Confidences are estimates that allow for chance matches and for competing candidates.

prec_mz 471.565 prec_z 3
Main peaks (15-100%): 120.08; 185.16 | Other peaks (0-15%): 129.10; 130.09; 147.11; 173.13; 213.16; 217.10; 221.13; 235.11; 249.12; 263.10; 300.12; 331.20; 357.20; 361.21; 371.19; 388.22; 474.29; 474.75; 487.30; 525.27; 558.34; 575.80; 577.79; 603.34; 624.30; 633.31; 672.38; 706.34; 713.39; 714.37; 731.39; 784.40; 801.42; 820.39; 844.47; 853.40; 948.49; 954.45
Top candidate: FDTTFENARPSK - high, 99%
Modifications: none; Elemental formula: C62H93N17O21; Intensity explained: 67%; Backbone bonds with an ion: 10 of 11; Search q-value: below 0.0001; Protein: NAD-dependent protein deacylase sirtuin-6 (Sirt6, P59941); Protein positions: 82-93; Species: Mus musculus; Measured neutral mass: 1411.673 Da; Residues whose order the peaks leave open: P10-S11
Marked peaks: 120.08: imm(F), 129.10: y1-H2O, 130.09: y1-NH3, 147.11: y1, 221.13: TF-CO internal, 235.11: a2, 249.12: TF internal, 263.10: b2, 331.20: y3, 474.75: y8^2, 487.30: y4, 525.27: y9^2, 558.34: y5, 575.80: y10^2, 624.30: y11-H2O^2, 633.31: y11^2, 672.38: y6, 784.40: y7-NH3, 801.42: y7, 948.49: y8
Looks chimeric with: VIQEIVDK, charge 2, m/z 472.28; its peaks: 213.16: b2, 361.21: y3, 474.29: y4, 731.39: y6, 844.47: y7

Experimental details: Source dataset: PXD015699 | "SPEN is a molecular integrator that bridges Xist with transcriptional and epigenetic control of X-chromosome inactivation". The analysed material came from Mus musculus. Sample details: material: nuclear extract; extract: GFP-trap immunoprecipitate. The digesting enzyme was trypsin. Fragmentation by HCD; spectra measured on Q Exactive HF-X.